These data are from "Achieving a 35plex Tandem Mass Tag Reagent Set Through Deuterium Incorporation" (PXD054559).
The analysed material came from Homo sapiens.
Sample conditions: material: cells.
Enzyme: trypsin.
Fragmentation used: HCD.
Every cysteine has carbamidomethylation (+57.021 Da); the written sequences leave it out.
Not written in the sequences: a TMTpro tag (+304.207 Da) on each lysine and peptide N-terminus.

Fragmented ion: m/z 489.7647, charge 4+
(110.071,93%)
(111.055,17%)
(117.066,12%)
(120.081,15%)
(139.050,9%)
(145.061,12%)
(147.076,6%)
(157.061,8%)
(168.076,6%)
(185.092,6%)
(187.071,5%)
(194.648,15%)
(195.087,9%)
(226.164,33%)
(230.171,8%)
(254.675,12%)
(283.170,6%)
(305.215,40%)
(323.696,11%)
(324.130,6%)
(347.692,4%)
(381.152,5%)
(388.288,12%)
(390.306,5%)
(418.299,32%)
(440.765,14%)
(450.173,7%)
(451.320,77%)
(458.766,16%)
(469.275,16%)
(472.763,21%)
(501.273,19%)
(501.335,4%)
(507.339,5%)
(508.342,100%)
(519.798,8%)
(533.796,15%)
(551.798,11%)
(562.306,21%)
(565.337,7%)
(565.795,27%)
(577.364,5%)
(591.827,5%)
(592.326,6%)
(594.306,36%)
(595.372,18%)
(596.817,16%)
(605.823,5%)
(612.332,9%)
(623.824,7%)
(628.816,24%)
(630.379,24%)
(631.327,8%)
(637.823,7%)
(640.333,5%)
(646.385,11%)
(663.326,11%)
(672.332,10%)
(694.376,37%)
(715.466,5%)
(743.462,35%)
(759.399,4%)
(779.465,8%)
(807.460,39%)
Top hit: LM[+15.9949]ELHGEGSSSGK
Chance of being right: 99%
Mods: oxidation on M2
Elemental formula: C70[13C]14H140N18[15N]4O28S
Calculated mass: 1955.0279 Da
Protein: Small ribosomal subunit protein eS1 (RPS3A, P61247)
Position in protein: 228-240
Taxon: Homo sapiens
Observed mass: 1955.030 Da
Residues whose order the peaks leave open: none
Annotation: {"imm. H": 110.071, "internal GS-28": 117.066, "internal GS": 145.061, "internal GE": 187.071, "internal HG": 195.087, "y(1)^2+": 226.164, "y(2)^2+": 254.675, "cleaved tag": 305.215, "internal HGE": 324.130, "internal HGEG": 381.152, "a(1)": 390.306, "b(1)": 418.299, "y(1)": 451.320, "b(5)^2+": 472.763, "b(6)^2+": 501.273, "b(2)-64": 501.335, "y(2)": 508.342, "b(2)": 565.337, "b(7)^2+": 565.795, "y(3)-18": 577.364, "b(8)^2+": 594.306, "y(3)": 595.372, "b(9)-18^2+": 628.816, "b(3)-64": 630.379, "b(9)^2+": 637.823, "b(10)-18^2+": 672.332, "b(3)": 694.376, "b(4)-64": 743.462, "a(4)": 779.465, "b(4)": 807.460}